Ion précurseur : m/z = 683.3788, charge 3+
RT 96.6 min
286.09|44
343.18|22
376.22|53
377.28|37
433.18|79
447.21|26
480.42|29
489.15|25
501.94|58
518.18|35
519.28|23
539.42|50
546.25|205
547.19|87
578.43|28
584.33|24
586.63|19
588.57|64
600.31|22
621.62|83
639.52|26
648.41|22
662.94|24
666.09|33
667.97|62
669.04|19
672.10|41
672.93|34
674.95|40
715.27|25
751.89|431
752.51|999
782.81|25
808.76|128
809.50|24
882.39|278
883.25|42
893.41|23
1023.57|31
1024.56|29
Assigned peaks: 376.22 y(1) +K[+229.1629] | 667.97 y(7) 2+ | 751.89 y(9) 2+ +PA | 808.76 y(10) 2+ +I | 882.39 y(11) 2+ +F | 621.62 y(12) 3+ +V | 286.09 b(3) +DAV | 433.18 b(4) +F | 546.25 b(5) +I | 547.19 b(5) M+1
Sequence: DAVFIPAGWDNEK[+229.1629]K[+229.1629] [99%]
Modifications: a TMT 6/10/11-plex tag on K13 and a TMT 6/10/11-plex tag on K14 | Monoisotopic mass: 2047.1144 Da | Error: +0.1 ppm | Cleavages seen: 6 of 13 | From protein: Cytoplasmic dynein 1 light intermediate chain 2 (DYNC1LI2, O43237) | Protein's organism: Homo sapiens | Neutral mass: 2047.115 Da | Stretches of unproven order: D1-A2, P6-A7, G8-K13

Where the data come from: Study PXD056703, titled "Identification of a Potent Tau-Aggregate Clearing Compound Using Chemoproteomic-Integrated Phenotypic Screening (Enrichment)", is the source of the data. Sample source (organism): Homo sapiens. The enzyme used for digestion was trypsin. Instrument: Orbitrap Fusion Lumos; fragmentation: CID. Fragment m/z values are accurate only to about 0.5.